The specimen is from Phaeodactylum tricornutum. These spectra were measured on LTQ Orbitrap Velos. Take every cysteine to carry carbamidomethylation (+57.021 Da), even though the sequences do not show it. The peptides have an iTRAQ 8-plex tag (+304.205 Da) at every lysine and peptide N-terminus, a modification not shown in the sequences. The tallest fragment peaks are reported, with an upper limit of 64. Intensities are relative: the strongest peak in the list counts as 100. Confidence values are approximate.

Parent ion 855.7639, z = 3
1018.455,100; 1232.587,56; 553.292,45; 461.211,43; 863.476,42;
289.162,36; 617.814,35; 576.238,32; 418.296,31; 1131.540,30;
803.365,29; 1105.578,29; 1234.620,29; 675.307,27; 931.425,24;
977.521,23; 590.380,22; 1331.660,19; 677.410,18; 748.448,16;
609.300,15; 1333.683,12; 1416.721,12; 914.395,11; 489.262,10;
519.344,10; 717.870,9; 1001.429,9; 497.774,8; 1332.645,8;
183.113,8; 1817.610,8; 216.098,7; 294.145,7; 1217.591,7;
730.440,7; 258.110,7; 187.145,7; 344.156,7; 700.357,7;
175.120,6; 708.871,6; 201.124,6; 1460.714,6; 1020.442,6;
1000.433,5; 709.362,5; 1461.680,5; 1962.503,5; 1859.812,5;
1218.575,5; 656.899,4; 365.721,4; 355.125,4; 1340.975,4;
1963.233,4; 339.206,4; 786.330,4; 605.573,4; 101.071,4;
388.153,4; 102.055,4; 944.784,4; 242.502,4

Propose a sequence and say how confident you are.
1) LTASADNQEVTISQQVDGDNR (confident)

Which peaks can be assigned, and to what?
175.120 → y1
289.162 → y2
461.211 → y4
576.238 → y5
675.307 → y6
803.365 → y7
931.425 → y8
1018.455 → y9
1131.540 → y10
1232.587 → y11
1331.660 → y12
418.296 → b1
519.344 → b2
590.380 → b3
677.410 → b4
748.448 → b5
863.476 → b6
977.521 → b7
1105.578 → b8
1234.620 → b9
1333.683 → b10
786.330 → y7-NH3
914.395 → y8-NH3
1001.429 → y9-NH3
730.440 → b5-H2O
1217.591 → b9-NH3
1416.721 → b11-H2O
183.113 → internal VT-H2O
201.124 → internal VT
216.098 → internal SQ
258.110 → internal QE
344.156 → internal SQQ
101.071 → immonium Q
102.055 → immonium E
1218.575 → b9-NH3 13C
1332.645 → y12 13C

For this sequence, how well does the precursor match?
With a calculated m/z of 855.7613, the error comes to +3.0 ppm.

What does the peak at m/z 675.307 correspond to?
The annotation at m/z 675.307 is y6, which stands for the last 6 residues (VDGDNR), charge 1+.